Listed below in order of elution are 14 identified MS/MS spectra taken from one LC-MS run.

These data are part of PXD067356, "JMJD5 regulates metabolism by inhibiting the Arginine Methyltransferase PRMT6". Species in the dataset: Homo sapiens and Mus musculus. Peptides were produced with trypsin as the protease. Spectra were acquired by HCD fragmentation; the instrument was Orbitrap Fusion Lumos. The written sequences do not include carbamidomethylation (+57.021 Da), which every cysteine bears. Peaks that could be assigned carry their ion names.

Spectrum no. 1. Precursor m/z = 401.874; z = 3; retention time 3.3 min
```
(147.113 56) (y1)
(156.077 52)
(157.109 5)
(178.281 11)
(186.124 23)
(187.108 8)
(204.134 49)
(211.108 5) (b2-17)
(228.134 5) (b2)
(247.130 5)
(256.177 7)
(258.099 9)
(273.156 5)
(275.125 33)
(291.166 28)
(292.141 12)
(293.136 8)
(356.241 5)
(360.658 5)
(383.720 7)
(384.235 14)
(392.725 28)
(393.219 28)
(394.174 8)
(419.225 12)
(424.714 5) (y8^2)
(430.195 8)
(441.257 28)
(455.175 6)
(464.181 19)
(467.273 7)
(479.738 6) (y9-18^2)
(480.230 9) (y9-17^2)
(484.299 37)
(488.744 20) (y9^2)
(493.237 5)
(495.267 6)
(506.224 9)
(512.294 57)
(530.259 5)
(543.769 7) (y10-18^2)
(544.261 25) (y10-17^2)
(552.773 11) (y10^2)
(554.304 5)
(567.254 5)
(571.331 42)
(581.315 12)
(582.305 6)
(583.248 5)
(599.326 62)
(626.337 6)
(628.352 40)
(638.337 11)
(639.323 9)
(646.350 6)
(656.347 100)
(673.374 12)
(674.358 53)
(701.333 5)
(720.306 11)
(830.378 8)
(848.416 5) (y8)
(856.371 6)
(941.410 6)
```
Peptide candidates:
* VQQGRTGNSEK [0.90]
Likely also present: RVQGASGK (2+), giving 204.13 is y2; 256.18 is b2; 291.17 is y3; 384.24 is b3; 419.23 is y5; 441.26 is b4; 512.29 is b5; 599.33 is b6; 646.35 is y7; 656.35 is b7

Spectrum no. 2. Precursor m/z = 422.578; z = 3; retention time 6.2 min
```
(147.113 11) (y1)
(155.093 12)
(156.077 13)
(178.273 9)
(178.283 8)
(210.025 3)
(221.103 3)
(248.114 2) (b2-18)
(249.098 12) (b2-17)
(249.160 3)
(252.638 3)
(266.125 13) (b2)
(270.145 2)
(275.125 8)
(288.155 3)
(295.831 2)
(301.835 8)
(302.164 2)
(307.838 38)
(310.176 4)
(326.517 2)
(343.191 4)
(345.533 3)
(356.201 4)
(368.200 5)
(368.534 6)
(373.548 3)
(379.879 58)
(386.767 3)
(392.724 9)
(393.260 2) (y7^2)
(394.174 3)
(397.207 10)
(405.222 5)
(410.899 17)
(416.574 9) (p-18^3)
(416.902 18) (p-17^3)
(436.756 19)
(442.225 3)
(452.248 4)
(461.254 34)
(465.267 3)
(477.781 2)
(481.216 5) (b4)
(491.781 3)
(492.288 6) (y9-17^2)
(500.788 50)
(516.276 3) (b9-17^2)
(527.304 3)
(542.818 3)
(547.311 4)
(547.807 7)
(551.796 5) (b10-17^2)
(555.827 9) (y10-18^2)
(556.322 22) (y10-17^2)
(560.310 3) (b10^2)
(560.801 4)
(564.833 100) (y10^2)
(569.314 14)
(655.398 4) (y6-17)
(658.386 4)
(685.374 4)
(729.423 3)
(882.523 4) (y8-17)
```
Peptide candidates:
* HQTNLARRAAK [0.90]

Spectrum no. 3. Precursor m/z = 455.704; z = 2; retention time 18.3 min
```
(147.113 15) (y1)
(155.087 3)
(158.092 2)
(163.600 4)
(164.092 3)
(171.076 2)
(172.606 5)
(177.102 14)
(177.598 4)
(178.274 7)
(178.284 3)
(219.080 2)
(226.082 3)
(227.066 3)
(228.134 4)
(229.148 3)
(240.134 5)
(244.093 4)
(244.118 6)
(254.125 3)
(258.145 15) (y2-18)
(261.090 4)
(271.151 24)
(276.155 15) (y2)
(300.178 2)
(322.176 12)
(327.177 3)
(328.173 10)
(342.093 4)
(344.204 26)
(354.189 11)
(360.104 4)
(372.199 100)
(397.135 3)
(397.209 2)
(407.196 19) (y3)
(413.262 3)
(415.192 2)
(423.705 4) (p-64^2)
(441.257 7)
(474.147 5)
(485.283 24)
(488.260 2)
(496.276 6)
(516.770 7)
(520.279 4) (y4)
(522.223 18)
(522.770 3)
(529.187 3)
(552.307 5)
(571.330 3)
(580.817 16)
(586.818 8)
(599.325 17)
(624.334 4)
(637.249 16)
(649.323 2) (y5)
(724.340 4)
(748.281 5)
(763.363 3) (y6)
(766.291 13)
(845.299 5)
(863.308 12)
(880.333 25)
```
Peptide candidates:
* M(ox)NELMEK [0.90]
Likely also present: RNTLNEDDMEK (3+), giving 271.15 is b2; 372.20 is b3; 485.28 is b4; 522.22 is y4; 599.33 is b5; 637.25 is y5; 766.29 is y6; 880.33 is y7

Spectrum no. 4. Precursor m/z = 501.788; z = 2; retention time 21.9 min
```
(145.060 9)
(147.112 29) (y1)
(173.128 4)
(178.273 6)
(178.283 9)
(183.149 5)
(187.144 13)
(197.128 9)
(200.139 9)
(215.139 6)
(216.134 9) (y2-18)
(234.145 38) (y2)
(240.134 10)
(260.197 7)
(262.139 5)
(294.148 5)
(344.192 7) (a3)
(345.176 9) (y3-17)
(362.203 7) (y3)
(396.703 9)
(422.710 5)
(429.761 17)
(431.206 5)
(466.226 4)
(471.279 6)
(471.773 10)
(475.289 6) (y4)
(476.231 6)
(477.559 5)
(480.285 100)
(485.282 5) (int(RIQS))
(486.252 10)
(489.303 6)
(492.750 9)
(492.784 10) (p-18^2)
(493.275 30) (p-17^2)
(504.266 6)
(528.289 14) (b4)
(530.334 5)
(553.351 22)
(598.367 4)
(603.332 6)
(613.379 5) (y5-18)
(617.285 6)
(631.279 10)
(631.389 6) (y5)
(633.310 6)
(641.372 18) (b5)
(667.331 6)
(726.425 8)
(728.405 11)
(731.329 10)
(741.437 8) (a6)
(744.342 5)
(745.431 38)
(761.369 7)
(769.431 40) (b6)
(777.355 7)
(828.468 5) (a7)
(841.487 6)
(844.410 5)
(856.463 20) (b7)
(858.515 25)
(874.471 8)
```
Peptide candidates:
* NKERIQSK [0.95]

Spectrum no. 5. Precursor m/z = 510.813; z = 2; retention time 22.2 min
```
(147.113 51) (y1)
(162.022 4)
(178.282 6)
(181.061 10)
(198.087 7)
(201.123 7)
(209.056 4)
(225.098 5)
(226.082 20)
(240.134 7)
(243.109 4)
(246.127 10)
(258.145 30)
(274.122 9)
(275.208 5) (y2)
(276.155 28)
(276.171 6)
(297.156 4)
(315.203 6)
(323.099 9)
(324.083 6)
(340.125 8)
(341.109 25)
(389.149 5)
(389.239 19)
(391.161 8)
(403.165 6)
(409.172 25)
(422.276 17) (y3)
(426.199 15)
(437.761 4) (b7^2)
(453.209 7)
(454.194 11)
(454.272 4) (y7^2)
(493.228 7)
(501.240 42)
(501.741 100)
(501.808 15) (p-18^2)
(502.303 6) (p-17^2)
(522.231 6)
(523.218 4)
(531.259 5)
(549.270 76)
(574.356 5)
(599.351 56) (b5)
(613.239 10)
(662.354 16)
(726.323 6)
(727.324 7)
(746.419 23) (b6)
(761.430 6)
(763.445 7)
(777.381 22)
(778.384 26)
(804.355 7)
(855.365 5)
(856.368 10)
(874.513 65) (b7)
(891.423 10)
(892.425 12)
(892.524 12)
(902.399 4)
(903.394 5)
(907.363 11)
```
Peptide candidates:
* ITRLDFKK [0.98]
Likely also present: QNDICIEK (2+), giving 243.11 is b2; 276.16 is y2; 389.24 is y3; 549.27 is y4; 662.35 is y5; 777.38 is y6; 891.42 is y7

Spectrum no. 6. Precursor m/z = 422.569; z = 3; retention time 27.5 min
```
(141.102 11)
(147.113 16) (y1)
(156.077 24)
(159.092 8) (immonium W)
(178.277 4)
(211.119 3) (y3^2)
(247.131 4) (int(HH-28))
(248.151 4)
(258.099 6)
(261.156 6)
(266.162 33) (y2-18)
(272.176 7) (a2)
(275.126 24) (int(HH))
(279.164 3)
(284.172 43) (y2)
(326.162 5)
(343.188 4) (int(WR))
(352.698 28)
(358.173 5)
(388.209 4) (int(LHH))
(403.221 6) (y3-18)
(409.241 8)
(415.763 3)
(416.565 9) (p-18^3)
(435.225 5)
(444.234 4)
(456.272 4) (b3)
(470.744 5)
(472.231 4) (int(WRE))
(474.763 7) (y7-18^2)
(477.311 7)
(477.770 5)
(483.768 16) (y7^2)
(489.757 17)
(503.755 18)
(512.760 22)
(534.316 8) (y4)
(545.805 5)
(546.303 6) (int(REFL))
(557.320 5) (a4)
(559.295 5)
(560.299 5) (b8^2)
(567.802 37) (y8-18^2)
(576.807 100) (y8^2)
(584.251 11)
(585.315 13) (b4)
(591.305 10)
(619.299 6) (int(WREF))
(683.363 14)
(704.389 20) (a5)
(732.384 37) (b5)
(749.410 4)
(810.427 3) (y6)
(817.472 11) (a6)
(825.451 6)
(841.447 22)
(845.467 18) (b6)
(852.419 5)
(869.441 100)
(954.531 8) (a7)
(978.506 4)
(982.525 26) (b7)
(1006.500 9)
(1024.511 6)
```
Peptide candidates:
* LWREFLHHK [0.99]

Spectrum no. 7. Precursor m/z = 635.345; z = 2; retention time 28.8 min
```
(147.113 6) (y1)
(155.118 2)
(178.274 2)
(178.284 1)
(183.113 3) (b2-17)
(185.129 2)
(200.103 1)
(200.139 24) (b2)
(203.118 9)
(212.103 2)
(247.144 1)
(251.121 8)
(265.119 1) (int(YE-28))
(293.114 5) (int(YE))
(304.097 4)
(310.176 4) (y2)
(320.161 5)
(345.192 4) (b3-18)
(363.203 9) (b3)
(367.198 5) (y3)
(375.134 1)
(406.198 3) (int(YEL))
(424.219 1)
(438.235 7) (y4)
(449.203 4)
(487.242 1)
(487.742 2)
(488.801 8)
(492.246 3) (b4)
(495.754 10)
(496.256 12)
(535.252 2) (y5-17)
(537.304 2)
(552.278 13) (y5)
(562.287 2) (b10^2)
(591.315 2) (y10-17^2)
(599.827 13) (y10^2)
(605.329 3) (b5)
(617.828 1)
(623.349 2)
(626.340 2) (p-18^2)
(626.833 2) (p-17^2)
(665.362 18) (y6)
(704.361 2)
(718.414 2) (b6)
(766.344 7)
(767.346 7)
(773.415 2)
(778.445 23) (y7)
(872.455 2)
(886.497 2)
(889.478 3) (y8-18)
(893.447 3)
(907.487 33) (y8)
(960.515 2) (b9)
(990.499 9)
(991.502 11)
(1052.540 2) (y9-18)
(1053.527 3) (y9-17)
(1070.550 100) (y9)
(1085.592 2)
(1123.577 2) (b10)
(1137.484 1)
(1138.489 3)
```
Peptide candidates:
* AKYELLNAGYK [0.99]

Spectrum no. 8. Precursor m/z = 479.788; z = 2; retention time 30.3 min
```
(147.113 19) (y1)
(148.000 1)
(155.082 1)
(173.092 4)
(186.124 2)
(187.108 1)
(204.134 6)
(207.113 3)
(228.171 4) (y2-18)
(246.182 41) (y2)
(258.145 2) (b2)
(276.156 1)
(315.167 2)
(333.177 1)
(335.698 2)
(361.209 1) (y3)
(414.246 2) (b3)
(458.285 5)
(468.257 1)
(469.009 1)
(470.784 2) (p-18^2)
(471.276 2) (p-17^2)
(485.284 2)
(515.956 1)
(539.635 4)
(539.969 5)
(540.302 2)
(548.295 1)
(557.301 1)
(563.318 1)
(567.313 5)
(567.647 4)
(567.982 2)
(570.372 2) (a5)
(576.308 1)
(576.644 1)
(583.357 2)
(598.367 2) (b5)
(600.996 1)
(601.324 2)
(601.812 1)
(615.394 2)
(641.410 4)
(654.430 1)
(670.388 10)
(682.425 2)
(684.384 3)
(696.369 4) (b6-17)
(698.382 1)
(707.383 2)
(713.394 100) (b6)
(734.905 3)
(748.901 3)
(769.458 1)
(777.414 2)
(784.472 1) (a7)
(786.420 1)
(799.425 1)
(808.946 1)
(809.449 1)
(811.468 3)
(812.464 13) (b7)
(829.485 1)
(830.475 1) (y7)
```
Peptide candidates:
* KERIADVK [0.98]

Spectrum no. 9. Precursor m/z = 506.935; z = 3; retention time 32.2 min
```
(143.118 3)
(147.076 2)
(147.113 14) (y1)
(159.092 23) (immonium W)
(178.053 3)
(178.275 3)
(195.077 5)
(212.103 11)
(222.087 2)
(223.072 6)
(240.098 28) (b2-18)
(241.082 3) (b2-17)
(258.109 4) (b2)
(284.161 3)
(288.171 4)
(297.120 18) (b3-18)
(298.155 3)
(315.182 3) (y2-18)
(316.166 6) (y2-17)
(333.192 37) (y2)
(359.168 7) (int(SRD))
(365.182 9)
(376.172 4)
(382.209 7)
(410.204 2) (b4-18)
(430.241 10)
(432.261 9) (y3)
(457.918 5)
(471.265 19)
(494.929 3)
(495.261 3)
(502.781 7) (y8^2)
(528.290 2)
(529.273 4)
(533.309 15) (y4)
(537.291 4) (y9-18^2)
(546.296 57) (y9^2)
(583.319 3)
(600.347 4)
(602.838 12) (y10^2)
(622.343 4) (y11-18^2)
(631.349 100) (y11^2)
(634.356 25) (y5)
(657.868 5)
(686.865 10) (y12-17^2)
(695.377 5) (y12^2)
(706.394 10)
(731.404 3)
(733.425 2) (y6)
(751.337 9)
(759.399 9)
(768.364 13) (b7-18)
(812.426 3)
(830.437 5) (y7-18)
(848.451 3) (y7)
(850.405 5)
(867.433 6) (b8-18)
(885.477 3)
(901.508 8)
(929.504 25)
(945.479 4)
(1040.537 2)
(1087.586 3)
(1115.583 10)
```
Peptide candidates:
* EQGLSRDVTTVWK [0.99]

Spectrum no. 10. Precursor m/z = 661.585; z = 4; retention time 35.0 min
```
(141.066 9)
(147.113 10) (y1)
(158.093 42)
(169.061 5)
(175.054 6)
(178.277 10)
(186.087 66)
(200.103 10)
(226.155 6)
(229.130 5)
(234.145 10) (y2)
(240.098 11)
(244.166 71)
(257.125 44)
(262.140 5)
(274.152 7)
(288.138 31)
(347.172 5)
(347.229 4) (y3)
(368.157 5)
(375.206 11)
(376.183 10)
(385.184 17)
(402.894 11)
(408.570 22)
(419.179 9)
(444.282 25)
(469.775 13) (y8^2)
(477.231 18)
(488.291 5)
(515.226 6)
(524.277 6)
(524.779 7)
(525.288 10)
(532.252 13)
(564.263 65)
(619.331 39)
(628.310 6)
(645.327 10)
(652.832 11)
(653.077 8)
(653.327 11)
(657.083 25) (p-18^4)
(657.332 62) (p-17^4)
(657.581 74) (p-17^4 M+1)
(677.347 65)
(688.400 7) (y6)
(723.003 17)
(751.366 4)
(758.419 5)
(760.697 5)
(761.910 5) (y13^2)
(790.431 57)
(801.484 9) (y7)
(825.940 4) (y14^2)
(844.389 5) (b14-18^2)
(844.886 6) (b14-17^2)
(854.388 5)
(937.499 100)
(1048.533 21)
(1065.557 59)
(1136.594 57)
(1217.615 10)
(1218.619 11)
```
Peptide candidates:
* QSDHQFLHQSNVFHHINNILSK [0.90]
Likely also present: NAAQFLLSTNDK (2+), giving 186.09 is b2; 257.13 is b3; 262.14 is y2; 376.18 is y3; 385.18 is b4; 477.23 is y4; 532.25 is b5; 564.26 is y5; 677.35 is y6; 758.42 is b7; 790.43 is y7; 937.50 is y8; 1065.56 is y9; 1136.59 is y10

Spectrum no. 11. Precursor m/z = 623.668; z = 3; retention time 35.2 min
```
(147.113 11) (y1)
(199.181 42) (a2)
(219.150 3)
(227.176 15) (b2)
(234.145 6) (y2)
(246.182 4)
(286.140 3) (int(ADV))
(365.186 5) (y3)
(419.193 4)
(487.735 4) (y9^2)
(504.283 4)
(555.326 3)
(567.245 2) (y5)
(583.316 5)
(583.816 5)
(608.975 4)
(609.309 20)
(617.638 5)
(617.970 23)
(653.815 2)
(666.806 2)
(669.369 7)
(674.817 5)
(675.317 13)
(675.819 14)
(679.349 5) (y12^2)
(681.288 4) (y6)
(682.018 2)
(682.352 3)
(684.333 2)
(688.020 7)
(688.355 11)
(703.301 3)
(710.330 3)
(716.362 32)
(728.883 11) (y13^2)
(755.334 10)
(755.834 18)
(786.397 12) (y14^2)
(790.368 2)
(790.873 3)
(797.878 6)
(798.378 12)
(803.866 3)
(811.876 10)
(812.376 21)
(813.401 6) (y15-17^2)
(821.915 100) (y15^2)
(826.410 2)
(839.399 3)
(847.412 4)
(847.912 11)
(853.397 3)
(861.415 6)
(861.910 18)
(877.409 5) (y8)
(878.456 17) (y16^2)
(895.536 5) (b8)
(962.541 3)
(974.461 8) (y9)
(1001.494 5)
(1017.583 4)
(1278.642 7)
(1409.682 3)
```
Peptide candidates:
* IIADVIRNPPVNSDMSK [0.99]

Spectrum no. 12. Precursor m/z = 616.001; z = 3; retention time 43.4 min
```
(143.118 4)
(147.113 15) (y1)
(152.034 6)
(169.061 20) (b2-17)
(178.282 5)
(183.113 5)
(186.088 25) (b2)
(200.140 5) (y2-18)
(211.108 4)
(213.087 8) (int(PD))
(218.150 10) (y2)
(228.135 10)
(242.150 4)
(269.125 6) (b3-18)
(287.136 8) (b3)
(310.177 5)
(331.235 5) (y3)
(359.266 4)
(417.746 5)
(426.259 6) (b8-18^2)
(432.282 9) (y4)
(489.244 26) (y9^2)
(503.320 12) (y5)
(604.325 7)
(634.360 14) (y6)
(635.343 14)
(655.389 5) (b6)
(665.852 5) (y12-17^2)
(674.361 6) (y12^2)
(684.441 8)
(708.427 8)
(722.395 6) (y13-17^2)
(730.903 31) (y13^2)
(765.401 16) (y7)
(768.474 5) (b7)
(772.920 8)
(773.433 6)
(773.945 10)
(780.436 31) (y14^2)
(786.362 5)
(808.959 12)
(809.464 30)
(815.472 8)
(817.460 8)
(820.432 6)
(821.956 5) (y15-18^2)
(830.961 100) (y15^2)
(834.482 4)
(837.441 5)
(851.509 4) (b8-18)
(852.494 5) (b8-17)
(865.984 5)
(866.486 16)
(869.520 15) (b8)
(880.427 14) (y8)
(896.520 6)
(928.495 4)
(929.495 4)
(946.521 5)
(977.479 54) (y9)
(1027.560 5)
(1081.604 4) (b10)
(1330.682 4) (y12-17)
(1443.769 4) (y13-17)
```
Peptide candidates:
* GQTVLRITPDMMATLAK [0.99]

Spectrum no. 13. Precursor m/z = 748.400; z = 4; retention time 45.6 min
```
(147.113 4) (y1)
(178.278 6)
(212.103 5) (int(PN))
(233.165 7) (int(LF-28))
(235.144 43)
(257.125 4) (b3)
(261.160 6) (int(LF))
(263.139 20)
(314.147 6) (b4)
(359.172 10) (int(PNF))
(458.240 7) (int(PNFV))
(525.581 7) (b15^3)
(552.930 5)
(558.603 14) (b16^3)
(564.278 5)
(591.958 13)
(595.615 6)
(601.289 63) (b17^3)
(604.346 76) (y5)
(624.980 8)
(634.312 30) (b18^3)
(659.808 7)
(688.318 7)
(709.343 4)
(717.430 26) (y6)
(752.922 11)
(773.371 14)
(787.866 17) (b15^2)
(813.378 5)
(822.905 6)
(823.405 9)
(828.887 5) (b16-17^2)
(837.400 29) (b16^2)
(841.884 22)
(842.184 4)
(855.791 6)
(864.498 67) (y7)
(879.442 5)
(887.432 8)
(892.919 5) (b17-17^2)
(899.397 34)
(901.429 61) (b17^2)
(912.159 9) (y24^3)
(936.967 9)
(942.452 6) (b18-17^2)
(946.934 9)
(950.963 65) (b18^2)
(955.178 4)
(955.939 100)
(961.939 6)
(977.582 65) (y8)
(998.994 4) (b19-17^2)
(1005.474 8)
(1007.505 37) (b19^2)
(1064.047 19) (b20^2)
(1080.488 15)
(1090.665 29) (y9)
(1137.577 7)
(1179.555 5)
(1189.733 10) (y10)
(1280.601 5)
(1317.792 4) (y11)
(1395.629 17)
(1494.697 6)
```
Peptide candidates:
* GAQGISCGRHLANHDVQVILFLPNFVK [0.99]

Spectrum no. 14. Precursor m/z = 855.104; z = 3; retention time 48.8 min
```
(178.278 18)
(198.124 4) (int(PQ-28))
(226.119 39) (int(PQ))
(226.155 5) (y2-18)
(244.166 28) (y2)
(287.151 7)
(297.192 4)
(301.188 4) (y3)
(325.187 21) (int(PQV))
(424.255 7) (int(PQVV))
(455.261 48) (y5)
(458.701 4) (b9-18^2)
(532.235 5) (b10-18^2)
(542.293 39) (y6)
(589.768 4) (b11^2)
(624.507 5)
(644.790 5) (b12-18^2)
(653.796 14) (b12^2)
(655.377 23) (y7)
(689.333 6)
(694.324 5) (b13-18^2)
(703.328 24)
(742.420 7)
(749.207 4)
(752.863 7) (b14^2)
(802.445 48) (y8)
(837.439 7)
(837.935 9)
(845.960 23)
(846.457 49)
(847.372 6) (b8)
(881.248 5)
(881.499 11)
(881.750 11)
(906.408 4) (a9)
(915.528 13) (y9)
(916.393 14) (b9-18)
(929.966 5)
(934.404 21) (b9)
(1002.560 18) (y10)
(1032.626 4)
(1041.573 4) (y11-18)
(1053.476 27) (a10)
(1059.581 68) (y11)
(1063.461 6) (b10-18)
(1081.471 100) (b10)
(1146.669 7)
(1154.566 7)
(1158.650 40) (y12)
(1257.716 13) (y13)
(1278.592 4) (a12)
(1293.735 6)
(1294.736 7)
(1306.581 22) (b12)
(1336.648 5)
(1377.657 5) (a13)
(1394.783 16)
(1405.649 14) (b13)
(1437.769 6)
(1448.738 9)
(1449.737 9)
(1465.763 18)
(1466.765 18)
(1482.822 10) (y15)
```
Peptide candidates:
* RISGECGSSFPQVVGSLFLSPGGPK [0.99]